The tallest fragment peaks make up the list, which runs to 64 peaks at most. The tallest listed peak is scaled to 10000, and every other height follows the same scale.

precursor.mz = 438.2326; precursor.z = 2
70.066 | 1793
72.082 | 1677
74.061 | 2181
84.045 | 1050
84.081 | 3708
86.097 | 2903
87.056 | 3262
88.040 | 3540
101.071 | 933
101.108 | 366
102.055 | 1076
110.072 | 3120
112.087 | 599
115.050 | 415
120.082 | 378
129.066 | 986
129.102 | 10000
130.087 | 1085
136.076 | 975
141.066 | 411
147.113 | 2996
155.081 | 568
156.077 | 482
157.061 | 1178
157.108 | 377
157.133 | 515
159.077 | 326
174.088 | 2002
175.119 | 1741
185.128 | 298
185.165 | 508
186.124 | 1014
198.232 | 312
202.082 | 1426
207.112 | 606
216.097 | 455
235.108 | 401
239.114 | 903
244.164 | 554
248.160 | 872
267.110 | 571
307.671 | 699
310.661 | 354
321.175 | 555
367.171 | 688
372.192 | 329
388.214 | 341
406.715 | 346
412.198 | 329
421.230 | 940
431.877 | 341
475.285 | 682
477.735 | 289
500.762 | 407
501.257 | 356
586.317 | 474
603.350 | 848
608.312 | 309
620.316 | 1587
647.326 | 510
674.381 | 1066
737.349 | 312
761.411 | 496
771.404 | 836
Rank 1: NSAQNLTK
Confidence in the match: 99%
Competing matches: none in contention
Modified residues: none
Molecular formula: C35H62N12O14
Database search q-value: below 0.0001
Protein match: Zinc finger-containing ubiquitin peptidase 1 (ZUP1, Q96AP4)
Residues: 102-109
Measured neutral mass: 874.451 Da
Order not fixed by the main ion series: N5-L6
Peak assignments:
y1 147.113
y2 248.160
y4 475.285
y5 603.350
y6 674.381
y7 761.411
b2 202.082
y1-H2O 129.102
y1-NH3 130.087
y5-NH3 586.317
a1 87.056
a2 174.088
immonium T 74.061
immonium Q-NH3 84.045
immonium K-NH3 84.081
immonium L/I 86.097
immonium Q 101.071
immonium K 101.108

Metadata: Sample species: Homo sapiens. Experimental condition: strain: HEK293; material: cell lysate; extract: GFP-Trap affinity pull-down. Protease: trypsin. Acquisition details: instrument Q Exactive HF-X, fragmentation HCD.